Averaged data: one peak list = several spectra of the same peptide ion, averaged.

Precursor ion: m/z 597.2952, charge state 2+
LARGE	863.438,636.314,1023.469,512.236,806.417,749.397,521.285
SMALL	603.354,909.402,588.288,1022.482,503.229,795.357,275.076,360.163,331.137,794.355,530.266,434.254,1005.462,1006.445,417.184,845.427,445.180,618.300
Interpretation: GLC[Carbamidomethyl]GGIN[Deamidated]STSVK [very strong, 99%]
Molecular formula: C48H84N14O19S | Theoretical neutral mass: 1192.5758 Da | Cleavages seen: 7 of 11 | Order taken from the database: G1-L2, T9-K12
Assigned peaks: 434.25: y4, 521.29: y5, 636.31: y6, 749.40: y7, 806.42: y8, 863.44: y9, 1023.47: y10, 512.24: y10^2, 331.14: b3, 445.18: b5, 618.30: y6-H2O, 845.43: y9-H2O, 1005.46: y10-H2O, 1006.45: y10-NH3, 503.23: y10-H2O^2, 417.18: a5, 588.29: precursor-H2O^2, 275.08: internal C[Carbamidomethyl]GG

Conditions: Source organism: Zea mays. Fragmentation technique: CID.